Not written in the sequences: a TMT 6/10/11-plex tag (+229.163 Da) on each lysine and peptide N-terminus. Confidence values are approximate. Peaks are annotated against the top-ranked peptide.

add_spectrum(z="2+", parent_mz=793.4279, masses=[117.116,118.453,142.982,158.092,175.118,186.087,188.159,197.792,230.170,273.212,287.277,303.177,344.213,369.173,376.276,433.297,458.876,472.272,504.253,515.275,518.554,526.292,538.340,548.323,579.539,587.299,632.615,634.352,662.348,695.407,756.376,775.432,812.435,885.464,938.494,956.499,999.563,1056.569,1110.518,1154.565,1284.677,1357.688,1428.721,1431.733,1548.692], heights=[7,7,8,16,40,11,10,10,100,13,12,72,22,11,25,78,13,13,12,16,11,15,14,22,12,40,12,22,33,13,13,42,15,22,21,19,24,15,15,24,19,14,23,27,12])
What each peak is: tag ion (230.170), y3 (303.177), b3 (587.299), y1 (175.118), y10 (999.563), b1 (344.213), b6 (885.464), b7-H2O (938.494), b7 (956.499), y1-NH3 (158.092), b2 (472.272)
Best match: NQDLGQAVLDAGR
Confidence in the match: confident
Close rivals: none found
PTMs: only the fixed ones; Formula: C63[13C]4H113N20[15N]O23; Error: -0.6 ppm; Cleavages seen: 7 of 12; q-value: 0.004; Protein's organism: Canis lupus; Observed mass: 1584.841 Da

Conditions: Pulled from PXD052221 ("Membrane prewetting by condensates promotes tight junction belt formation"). Organism(s): Canis lupus familiaris. Experimental condition: strain: MDCK-II. Protein digestion was performed with trypsin. Measured on Orbitrap Fusion Lumos.